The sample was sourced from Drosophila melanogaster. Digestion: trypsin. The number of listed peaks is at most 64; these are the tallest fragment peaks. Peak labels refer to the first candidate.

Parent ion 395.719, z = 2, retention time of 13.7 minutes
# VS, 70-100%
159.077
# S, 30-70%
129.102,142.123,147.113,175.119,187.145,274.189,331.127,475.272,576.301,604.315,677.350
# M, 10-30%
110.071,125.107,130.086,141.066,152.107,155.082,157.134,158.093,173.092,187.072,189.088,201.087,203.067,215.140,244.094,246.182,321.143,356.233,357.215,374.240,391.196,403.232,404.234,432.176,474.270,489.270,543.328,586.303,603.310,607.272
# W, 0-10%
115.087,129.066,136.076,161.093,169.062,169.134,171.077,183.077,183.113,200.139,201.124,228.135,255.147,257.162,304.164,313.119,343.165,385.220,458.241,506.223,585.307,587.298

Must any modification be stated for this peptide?
No, none to report.

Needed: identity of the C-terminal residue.
It is lysine (K).

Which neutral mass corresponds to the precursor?
789.423 Da, calculated as (m/z − 1.00728) × 2.

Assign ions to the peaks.
147.113 y1 | 246.182 y2 | 374.240 y3 | 489.270 y4 | 576.301 y5 | 677.350 y6 | 215.140 b2 | 129.102 y1-18 | 130.086 y1-17 | 356.233 y3-18 | 357.215 y3-17 | 187.145 a2 | 331.127 internal SDQ | 343.165 internal DQV | 432.176 internal TSDQ

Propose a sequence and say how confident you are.
  LTSDQVK: confident

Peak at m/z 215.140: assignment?
m/z 215.140 is due to b2, that is, the first 2 residues (LT), charge 1+.

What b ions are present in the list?
b2.

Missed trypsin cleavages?
Zero.

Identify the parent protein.
Ribosomal L1 domain-containing protein CG13096 (CG13096, Q9VLK2), residues 557 to 563.